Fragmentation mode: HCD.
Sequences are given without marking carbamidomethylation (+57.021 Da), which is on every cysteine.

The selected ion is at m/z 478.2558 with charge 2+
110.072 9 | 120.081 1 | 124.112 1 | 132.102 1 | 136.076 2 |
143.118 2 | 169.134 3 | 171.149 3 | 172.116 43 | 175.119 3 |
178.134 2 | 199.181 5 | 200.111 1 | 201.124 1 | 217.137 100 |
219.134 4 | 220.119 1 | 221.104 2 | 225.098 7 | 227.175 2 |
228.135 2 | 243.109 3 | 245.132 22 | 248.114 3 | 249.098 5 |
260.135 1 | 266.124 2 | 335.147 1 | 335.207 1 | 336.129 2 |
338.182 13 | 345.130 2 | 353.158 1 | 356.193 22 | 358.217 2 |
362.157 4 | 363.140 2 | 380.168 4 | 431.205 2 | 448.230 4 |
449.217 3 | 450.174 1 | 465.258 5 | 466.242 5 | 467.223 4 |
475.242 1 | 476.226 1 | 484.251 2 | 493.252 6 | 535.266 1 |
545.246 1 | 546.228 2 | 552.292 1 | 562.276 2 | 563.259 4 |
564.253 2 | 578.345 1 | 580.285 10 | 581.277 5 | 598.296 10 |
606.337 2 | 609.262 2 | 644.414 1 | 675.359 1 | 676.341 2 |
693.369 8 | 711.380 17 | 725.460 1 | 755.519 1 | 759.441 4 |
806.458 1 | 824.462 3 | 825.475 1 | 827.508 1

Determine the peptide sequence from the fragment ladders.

The 2+ precursor at m/z 478.2558 corresponds to a neutral mass of 954.497 Da.

y fragments, read from the C-terminus, starting with one water and one proton (19.018):
y1 132.102: +113.084 = L/I
y2 219.134: +87.032 = S
y3 356.193: +137.059 = H
y4 484.251: +128.058 = Q
y5 598.296: +114.045 = N
y6 711.380: +113.084 = L/I
y7 824.462: +113.082 = L/I
How far from the last y ion to MH+? 131.04 = M

Beginning at a proton (1.007), read the b ions from the N-terminus:
b2 245.132: +244.125 = possibly F + P, or L/I + M (order not shown)
b3 358.217: +113.085 = L/I

matched_peptide = MLLNQHSL; calculated_mass = 954.496 Da. The masses do not tell L from I, so that choice is not read from the ladders.

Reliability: 99%
Peak annotations:
132.102	y1
219.134	y2
356.193	y3
484.251	y4
598.296	y5
711.380	y6
824.462	y7
245.132	b2
358.217	b3
201.124	y2-H2O
338.182	y3-H2O
466.242	y4-H2O
467.223	y4-NH3
580.285	y5-H2O
693.369	y6-H2O
806.458	y7-H2O
217.137	a2
199.181	int(LL-CO)
225.098	int(HS)
227.175	int(LL)
228.135	int(LN)
243.109	int(NQ)
266.124	int(QH)
335.147	int(QHS-H2O)
353.158	int(QHS)
380.168	int(NQH)
493.252	int(LNQH)
110.072	imm(H)